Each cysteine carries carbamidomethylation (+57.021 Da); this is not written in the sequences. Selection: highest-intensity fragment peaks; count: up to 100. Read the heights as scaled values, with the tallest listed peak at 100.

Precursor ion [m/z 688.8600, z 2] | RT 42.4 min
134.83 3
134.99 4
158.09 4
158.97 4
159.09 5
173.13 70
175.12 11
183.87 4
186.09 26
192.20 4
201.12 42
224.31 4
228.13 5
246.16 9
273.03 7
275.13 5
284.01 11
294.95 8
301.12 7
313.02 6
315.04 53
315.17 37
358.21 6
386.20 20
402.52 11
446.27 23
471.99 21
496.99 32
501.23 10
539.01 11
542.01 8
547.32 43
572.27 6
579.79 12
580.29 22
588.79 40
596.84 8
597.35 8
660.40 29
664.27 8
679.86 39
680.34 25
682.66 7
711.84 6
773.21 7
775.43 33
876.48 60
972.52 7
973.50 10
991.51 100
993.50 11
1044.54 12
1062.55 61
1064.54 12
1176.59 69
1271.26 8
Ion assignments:
  158.09 y1-NH3
  173.13 a2
  175.12 y1
  186.09 NA internal
  201.12 b2
  228.13 LN internal
  246.16 y2
  301.12 NAN[+0.9840] internal
  315.17 b3
  358.21 a4
  386.20 b4
  446.27 y4
  501.23 b5
  547.32 y5
  579.79 y11-H2O(2+)
  580.29 y11-NH3(2+)
  588.79 y11(2+)
  660.40 y6
  679.86 parent-H2O(2+)
  680.34 parent-NH3(2+)
  775.43 y7
  876.48 y8
  973.50 y9-H2O
  991.51 y9
  1044.54 y10-H2O
  1062.55 y10
  1176.59 y11
Shortlist:
1. SLNAN[+0.9840]TDITSLAR (90%)
Mods: deamidation on N5 | Chemical formula: C56H97N17O23 | Matched intensity: 74% | Cleavages seen: 10 of 12 | Source protein: Kinesin-associated protein 3 (KIFAP3, Q92845) | Taxon: Homo sapiens | Neutral mass: 1375.705 Da

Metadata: Origin (species): Homo sapiens. Proteins were proteolysed with trypsin. These are HCD spectra.